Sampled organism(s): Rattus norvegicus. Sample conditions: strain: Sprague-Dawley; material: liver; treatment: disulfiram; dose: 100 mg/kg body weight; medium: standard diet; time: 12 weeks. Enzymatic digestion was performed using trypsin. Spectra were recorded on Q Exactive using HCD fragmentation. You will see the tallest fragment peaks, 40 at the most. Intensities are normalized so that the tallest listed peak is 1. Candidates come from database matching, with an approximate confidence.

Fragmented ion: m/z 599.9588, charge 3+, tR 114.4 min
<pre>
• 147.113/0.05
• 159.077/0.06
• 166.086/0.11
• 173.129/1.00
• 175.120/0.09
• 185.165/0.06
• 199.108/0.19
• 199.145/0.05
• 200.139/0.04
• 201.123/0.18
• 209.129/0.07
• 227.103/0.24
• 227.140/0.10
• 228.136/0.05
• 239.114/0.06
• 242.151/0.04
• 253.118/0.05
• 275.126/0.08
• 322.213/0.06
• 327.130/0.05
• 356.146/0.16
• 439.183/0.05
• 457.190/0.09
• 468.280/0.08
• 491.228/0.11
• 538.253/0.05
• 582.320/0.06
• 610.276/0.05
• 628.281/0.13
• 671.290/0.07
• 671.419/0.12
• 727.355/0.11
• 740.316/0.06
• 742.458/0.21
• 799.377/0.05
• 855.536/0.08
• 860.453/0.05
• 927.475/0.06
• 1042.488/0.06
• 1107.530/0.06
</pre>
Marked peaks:
166.086	y1 +F
253.118	y2 +S
491.228	y4 +HT
628.281	y5 +H
727.355	y6 +V
927.475	y8 +SI
1042.488	y9 +D
799.377	y14++
201.123	b2 +SL
610.276	y5-H2O
538.253	b5-H2O
173.129	a2
199.108	PE-CO internal
227.103	PE internal
239.114	HT internal
275.126	HH internal
356.146	PEE internal
457.190	PEET internal
671.290	PEETVD internal
Match: SLPEETVDSIVHHTSF
Reliability: almost certain, 99%
Mods: none | Formula: C79H120N20O28 | Mass error: -2.0 ppm | Matched intensity: 65% | Bond coverage: 8 of 15 | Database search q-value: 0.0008 | Protein match: Sulfotransferase 1A1 (Sult1a1, P17988) | Peptide ends: one end was not made by the enzyme | Order taken from the database: S1-L2, P3-V7, S9-I10, H13-T14